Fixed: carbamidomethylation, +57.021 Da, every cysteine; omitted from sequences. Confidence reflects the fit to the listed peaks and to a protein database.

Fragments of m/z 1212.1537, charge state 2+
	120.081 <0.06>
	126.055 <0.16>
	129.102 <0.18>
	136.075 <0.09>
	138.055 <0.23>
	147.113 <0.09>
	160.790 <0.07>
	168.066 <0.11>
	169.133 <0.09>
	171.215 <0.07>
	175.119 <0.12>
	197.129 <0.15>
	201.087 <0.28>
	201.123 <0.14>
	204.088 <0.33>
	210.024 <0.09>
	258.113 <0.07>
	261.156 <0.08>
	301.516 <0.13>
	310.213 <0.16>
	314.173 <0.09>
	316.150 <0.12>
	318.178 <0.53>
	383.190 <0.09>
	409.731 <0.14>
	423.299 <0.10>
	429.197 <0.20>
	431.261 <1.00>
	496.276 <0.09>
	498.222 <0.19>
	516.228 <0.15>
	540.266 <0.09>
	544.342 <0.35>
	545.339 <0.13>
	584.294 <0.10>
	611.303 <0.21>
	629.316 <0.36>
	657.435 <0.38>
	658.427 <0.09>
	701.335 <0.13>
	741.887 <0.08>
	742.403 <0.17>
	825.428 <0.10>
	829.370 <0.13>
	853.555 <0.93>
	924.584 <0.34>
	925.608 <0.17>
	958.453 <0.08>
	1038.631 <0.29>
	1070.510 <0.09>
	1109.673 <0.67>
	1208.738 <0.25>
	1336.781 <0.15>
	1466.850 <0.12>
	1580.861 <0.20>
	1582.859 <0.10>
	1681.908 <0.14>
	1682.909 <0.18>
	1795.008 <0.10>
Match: AELDSLLTDEQVANAPVLILGNK (prob. 99%)
Chemical formula: C106H179N27O37
Theoretical neutral mass: 2422.2955 Da
Precursor mass error: -1.1 ppm
Matched intensity: 72%
Protein: small monomeric GTPase (DPMN_032545, A0A9D4M4X2)
Position in protein: 108-130
Residues the ladder does not order: A1-E2, D9-E10, P16-V17
Fragment ions:
* 147.113 = y1
* 261.156 = y2
* 318.178 = y3
* 431.261 = y4
* 544.342 = y5
* 657.435 = y6
* 853.555 = y8
* 924.584 = y9
* 1038.631 = y10
* 1109.673 = y11
* 1208.738 = y12
* 1336.781 = y13
* 1580.861 = y15
* 1681.908 = y16
* 1795.008 = y17
* 201.087 = b2
* 314.173 = b3
* 429.197 = b4
* 516.228 = b5
* 629.316 = b6
* 742.403 = b7
* 129.102 = y1-H2O
* 498.222 = b5-H2O
* 611.303 = b6-H2O
* 825.428 = b8-H2O
* 169.133 = PV-CO internal
* 197.129 = PV internal
* 201.123 = SL internal
* 310.213 = PVL internal
* 316.150 = LDS internal
* 423.299 = PVLI internal
* 1682.909 = y16 isotope

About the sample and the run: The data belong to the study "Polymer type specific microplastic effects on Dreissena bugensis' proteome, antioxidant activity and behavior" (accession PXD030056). The sample was taken from Dreissena rostriformis bugensis. Digestive gland lysed in urea/thiourea/CHAPS buffer, sonicated, reduced, alkylated and trypsin-digested in solution; nano-LC on PepMap C18 (50 cm) with 170 min gradient; Q Exactive HF-X data-dependent acquisition, top 15. Sample details: material: digestive gland. The protease here was trypsin. Acquisition instrument: Q Exactive HF-X.